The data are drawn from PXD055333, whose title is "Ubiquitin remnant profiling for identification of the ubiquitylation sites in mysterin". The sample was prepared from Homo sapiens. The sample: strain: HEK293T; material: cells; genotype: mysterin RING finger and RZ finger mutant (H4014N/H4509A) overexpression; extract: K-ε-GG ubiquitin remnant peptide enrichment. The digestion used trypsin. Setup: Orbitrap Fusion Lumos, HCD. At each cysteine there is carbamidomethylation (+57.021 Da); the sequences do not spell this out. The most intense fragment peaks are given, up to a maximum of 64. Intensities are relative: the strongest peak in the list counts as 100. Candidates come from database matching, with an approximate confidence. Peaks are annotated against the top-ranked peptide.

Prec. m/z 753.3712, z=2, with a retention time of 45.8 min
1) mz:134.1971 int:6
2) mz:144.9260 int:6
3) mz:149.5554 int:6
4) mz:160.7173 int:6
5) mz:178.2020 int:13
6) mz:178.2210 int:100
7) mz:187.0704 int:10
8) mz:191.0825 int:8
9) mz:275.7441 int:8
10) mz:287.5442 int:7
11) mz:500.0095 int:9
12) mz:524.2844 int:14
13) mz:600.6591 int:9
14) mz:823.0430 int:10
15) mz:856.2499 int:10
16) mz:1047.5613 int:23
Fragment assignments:
y8: 1047.5613
y8²⁺: 524.2844
b2: 187.0704
Peptide: GEASNPDFGK(gg)TIR
Certainty: possible